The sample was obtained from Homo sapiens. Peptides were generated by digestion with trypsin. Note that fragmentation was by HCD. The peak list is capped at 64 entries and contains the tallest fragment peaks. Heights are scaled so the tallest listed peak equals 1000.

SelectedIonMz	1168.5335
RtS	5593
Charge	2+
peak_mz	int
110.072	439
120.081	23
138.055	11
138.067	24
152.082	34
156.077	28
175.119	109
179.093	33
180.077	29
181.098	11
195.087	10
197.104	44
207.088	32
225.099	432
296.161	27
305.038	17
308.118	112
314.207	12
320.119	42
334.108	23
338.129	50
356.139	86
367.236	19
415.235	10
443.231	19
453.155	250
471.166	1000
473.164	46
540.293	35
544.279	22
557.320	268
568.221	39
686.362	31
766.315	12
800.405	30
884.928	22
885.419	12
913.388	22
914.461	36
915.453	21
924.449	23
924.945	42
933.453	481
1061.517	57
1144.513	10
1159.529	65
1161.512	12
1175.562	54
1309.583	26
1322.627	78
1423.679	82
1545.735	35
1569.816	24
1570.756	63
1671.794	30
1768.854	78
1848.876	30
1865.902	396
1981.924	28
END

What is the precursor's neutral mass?
Using (m/z − 1.00728) × 2, the mass is 2335.052 Da.

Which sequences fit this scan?
HSMDPPTFTFNFNNEPWVR
Assignment confidence: 0.99
Close rivals: none found

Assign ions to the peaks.
y1 (175.119), y4 (557.320), y5 (686.362), y6 (800.405), y8 (1061.517), y9 (1175.562), y10 (1322.627), y11 (1423.679), y12 (1570.756), y13 (1671.794), y14 (1768.854), y14 2+ (884.928), y15 (1865.902), y15 2+ (933.453), b2 (225.099), b3 (356.139), b4 (471.166), b5 (568.221), b7 (766.315), b8 (913.388), b10 (1161.512), y4-NH3 (540.293), y15-NH3 (1848.876), y15-H2O 2+ (924.449), y15-NH3 2+ (924.945), b2-H2O (207.088), b3-H2O (338.129), b4-H2O (453.155), a2 (197.104), precursor-H2O 2+ (1159.529), int(PPT) (296.161), int(SMD) (334.108), int(PPTF) (443.231), int(PPTFT) (544.279), imm(H) (110.072), imm(F) (120.081)